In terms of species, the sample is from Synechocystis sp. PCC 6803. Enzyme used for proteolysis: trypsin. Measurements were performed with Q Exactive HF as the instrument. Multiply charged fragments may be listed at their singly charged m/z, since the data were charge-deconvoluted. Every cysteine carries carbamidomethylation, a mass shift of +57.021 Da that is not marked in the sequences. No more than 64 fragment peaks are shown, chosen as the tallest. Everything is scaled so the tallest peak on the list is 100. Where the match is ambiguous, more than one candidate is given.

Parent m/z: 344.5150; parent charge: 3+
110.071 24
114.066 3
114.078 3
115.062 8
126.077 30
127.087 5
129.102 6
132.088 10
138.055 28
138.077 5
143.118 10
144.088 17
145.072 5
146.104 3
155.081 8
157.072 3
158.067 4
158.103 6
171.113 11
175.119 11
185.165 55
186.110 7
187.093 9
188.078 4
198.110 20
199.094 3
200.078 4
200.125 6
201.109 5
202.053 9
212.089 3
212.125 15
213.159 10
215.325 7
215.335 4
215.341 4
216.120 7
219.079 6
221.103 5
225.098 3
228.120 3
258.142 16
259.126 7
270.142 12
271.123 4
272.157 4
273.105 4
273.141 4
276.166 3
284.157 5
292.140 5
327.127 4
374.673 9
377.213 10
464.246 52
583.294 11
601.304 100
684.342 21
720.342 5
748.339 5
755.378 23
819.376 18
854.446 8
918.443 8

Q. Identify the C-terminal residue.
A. Arginine, R.

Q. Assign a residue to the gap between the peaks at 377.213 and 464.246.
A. A residue mass of 87.032, that of serine (S), matches the observed gap of 87.033.

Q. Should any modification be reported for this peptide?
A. Yes, namely oxidation on M4.

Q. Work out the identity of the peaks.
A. y1 175.119, y2 276.166, y3 377.213, y4 464.246, y5 601.304, y6 748.339, y6++ 374.673, y7 819.376, y8 918.443, b2 213.159, y5-H2O 583.294, y6-CH4SO 684.342, y7-CH4SO 755.378, y8-CH4SO 854.446, a2 185.165, VA-CO internal 143.118, VA internal 171.113, AM(+15.99) internal 219.079, HS internal 225.098, imm H 110.071

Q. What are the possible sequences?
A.
1. IVAM(+15.99)HSTTR 99%

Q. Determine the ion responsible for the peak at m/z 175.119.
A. Assignment for m/z 175.119: y1, i.e. the last residue (R), charge 1+.